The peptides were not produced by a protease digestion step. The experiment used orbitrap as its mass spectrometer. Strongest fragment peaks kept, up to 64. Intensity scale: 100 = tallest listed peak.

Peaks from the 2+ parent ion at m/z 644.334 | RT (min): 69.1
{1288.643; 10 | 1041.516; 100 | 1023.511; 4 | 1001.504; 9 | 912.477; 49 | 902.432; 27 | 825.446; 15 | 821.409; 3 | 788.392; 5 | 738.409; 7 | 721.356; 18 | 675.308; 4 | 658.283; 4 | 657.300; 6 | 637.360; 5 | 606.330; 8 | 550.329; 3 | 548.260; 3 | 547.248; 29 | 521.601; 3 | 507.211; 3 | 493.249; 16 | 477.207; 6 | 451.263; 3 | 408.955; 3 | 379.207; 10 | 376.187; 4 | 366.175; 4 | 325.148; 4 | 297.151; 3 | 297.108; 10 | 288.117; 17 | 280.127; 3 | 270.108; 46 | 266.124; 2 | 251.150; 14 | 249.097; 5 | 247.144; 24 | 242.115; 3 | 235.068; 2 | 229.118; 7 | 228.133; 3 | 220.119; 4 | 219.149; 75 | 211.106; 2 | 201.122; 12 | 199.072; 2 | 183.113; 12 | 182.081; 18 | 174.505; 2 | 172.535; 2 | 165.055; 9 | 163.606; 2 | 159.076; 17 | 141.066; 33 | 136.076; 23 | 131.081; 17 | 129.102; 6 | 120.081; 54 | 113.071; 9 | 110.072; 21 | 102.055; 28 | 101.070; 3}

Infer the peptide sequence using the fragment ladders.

The precursor at m/z 644.334 with charge 2+ has a neutral mass of 1286.653 Da.

y series | from C-terminus | start H2O + H+ (19.018):
y1 182.081: +163.063 = Y
y3 451.263: +269.182 = tentatively L/I + R, order unknown
y4 550.329: +99.066 = V
y5 637.360: +87.031 = S
y6 738.409: +101.049 = T
y7 825.446: +87.037 = S
y8 912.477: +87.031 = S
y9 1041.516: +129.039 = E
Remaining mass between the last y ion and MH+: 246.14 = tentatively F + V, order unknown

The b ions, taken from the N-terminus, build up from a proton (1.007):
b2 247.144: +246.137 = tentatively F + V, order unknown
b3 376.187: +129.043 = E

What the steps support is (246.137 Da)ESSTSV(269.182 Da)Y; they leave the rest open.

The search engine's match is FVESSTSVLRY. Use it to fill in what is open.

Gap 246.137 -> FV (246.137)
Gap 269.182 -> LR (269.185)
Total: 1286.651 Da calculated, 1286.653 Da from the precursor.

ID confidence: 99%
Explained peaks: 102.055 [imm(E)], 120.081 [imm(F)], 136.076 [imm(Y)], 182.081 [y1], 201.122 [internal-VE-CO], 211.106 [internal-VE-H2O], 219.149 [a2], 229.118 [internal-VE], 247.144 [b2], 376.187 [b3], 451.263 [y3], 550.329 [y4], 637.360 [y5], 738.409 [y6], 825.446 [y7], 912.477 [y8], 1023.511 [y9-H2O], 1041.516 [y9]